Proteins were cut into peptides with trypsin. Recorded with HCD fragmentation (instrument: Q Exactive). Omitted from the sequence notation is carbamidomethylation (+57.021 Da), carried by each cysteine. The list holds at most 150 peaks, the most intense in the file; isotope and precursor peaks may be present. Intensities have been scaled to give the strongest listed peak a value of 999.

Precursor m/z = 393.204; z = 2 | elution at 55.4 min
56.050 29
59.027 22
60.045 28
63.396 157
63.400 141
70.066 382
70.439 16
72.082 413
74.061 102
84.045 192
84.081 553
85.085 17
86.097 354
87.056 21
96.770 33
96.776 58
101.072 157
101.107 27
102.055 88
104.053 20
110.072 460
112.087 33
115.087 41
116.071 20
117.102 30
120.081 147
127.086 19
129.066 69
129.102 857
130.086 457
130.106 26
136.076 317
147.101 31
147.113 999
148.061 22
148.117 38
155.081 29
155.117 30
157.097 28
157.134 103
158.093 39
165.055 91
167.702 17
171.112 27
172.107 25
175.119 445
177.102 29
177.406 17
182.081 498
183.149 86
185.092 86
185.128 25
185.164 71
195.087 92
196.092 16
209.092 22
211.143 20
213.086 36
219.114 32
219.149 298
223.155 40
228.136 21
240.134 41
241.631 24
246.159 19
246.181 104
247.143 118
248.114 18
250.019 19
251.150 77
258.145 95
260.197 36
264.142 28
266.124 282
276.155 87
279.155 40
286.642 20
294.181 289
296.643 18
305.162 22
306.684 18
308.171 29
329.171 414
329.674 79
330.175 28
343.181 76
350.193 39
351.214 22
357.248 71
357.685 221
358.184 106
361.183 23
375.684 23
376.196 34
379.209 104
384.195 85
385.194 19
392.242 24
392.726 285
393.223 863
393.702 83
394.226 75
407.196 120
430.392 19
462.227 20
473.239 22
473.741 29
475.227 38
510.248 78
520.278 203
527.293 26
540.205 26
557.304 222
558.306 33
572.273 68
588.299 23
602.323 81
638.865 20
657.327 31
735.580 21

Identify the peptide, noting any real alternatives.
1. AGHLMEK 0.99

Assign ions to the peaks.
imm E-H2O (84.05); imm K-NH3 (84.08); imm K-NH3 iso1 (85.09); imm L/I (86.10); a2 (101.07); imm K (101.11); imm E (102.06); imm M (104.05); imm H (110.07); b2 (129.07); y1-H2O (129.10); y1-NH3 (130.09); y1-H2O iso1 (130.11); y1 (147.11); y1 iso1 (148.12); b3-H2O (248.11); y2-H2O (258.15); b3 (266.12); y2 (276.16); int GHL (308.17); y5++ (329.17); y5++ iso1 (329.67); y5++ iso2 (330.18); a4 (351.21); y6++ (357.69); y6++ iso1 (358.18); b4 (379.21); p-H2O++ (384.20); y3 (407.20); b5 (510.25); y4 (520.28)

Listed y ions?
y1, y2, y3, y4, y5 and y6.